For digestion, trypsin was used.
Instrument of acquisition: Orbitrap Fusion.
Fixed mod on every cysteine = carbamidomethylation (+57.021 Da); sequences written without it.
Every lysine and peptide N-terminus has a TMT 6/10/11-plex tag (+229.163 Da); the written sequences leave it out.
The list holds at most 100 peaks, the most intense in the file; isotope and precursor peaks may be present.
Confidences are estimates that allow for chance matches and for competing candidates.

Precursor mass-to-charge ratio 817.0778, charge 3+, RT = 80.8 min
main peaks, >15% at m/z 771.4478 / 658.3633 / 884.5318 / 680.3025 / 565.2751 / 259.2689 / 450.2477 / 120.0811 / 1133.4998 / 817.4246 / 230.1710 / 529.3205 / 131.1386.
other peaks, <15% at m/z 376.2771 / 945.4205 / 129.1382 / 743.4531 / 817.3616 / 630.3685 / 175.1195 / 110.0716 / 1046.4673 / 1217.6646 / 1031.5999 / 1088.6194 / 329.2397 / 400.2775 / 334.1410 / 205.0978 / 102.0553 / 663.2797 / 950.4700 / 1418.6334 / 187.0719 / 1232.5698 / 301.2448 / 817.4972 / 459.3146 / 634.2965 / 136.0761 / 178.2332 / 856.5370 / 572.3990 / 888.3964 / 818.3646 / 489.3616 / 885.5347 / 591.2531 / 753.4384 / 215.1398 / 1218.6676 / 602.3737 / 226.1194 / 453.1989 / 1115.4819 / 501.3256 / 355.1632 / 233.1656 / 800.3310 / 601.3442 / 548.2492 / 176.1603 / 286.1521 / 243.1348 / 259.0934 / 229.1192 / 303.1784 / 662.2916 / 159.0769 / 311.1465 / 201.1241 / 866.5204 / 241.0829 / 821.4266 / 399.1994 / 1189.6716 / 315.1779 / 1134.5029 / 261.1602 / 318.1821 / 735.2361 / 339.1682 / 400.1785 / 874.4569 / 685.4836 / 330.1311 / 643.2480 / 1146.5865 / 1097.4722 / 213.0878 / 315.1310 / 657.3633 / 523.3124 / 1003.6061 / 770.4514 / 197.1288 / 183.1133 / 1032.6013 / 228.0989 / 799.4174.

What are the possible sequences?
VAEEIIFGEVSTGAHN(+0.98)DFQR
Certainty: firm, 99%
Other possibilities: none

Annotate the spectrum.
imm(E) 102.0553, imm(H) 110.0716, imm(F) 120.0811, reporter ion 129.1382, reporter ion 131.1386, internal TG 159.0769, y1 175.1195, internal GE 187.0719, internal EV-CO 201.1241, internal FG 205.0978, internal EI-CO 215.1398, internal EV 229.1192, tag ion 230.1710, internal IF-CO 233.1656, internal EE-H2O 241.0829, internal EI 243.1348, internal EE 259.0934, internal IF 261.1602, y2-NH3 286.1521, a1 301.2448, y2 303.1784, internal IFG 318.1821, b1 329.2397, internal AEE 330.1311, internal FGE 334.1410, y6-H2O(2+) 400.1785, b2 400.2775, y3 450.2477, a3 501.3256, b3 529.3205, y4-NH3 548.2492, y4 565.2751, a4 630.3685, b4 658.3633, y5-H2O 662.2916, y5-NH3 663.2797, y5 680.3025, a5 743.4531, b5-H2O 753.4384, b5 771.4478, y6-NH3 800.3310, a6 856.5370, b6-H2O 866.5204, b6 884.5318, b6 isotope 885.5347, y7 888.3964, y8 945.4205, a7 1003.6061, b7 1031.5999, b7 isotope 1032.6013, y9 1046.4673, b8 1088.6194, y10-H2O 1115.4819, y10 1133.4998, y10 isotope 1134.5029, a9 1189.6716, b9 1217.6646, b9 isotope 1218.6676, y11 1232.5698, y13 1418.6334

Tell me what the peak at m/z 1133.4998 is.
m/z: 1133.4998 | Ion: y10 | Description: the last 10 residues (STGAHNDFQR), charge 1+

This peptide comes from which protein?
ATP-dependent zinc metalloprotease FtsH (ftsH, P37476), residues 483 to 502.

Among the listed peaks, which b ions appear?
b1, b2, b3, b4, b5, b6, b7, b8 and b9.